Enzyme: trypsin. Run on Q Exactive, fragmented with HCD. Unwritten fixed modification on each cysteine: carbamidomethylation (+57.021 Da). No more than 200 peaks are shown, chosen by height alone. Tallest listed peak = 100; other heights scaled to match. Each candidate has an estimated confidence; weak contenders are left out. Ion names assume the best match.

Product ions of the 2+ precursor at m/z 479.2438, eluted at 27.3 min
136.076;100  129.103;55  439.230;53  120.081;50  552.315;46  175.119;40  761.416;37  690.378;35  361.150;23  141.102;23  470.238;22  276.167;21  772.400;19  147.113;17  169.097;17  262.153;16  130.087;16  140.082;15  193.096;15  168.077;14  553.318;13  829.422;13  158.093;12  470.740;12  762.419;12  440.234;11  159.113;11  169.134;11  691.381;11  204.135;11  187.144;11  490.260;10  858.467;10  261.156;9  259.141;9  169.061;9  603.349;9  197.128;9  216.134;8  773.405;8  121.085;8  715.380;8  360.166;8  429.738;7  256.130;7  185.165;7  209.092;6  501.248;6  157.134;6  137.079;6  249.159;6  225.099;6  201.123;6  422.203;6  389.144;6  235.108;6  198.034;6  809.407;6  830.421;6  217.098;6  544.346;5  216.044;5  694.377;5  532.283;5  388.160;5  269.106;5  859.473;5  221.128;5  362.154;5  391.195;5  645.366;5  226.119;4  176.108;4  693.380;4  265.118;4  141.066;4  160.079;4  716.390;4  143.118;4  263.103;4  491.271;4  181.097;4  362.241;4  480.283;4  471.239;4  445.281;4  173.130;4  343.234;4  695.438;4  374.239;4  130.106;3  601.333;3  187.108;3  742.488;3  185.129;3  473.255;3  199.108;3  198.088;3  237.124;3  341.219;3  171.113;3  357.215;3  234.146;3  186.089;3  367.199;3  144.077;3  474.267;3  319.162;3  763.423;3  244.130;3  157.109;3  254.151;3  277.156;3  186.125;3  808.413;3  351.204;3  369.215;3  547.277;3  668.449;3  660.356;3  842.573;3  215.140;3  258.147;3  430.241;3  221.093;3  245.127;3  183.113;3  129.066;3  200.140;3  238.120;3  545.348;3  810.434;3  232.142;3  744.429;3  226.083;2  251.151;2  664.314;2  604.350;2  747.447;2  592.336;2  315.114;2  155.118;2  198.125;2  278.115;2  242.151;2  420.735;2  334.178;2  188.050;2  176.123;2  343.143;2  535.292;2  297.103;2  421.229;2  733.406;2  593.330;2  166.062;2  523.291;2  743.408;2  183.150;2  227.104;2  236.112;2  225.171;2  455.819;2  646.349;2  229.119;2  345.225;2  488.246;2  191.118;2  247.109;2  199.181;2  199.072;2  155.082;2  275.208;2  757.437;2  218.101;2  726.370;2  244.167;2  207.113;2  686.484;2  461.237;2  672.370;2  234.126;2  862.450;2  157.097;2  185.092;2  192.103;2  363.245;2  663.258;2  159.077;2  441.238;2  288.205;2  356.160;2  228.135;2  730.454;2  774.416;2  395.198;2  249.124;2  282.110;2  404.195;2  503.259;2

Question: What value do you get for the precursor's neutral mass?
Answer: 956.473 Da, found by subtracting 1.00728 from the m/z and multiplying the difference by 2.

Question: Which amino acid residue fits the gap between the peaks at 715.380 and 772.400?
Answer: The spacing of 57.020 matches glycine (G), whose residue mass is 57.021.

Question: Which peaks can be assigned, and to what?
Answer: 136.076 = imm. Y | 439.230 = y3 | 552.315 = y4 | 175.119 = y1 | 470.238 = parent-H2O++ | 276.167 = y2 | 772.400 = y6 | 168.077 = b2-H2O | 553.318 = y4 iso1 | 829.422 = y7 | 158.093 = a2 | 470.740 = parent-H2O++ iso1 | 440.234 = y3 iso1 | 259.141 = y2-NH3 | 169.061 = b2-NH3 | 773.405 = y6 iso1 | 715.380 = y5 | 501.248 = b5-H2O | 137.079 = imm. Y iso1 | 225.099 = b3-H2O | 422.203 = y3-NH3 | 389.144 = b4-NH3 | 830.421 = y7 iso1 | 388.160 = b4-H2O | 391.195 = internal-GGYL | 471.239 = parent-H2O++ iso2 | 186.089 = b2 | 157.109 = y1-H2O | 226.083 = b3-NH3 | 664.314 = b6-H2O | 278.115 = internal-GGY | 334.178 = internal-GYL | 176.123 = y1 iso1 | 535.292 = y4-NH3 | 441.238 = y3 iso2

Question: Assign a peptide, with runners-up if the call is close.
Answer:
#1 QGGYLYTR, confident, 99%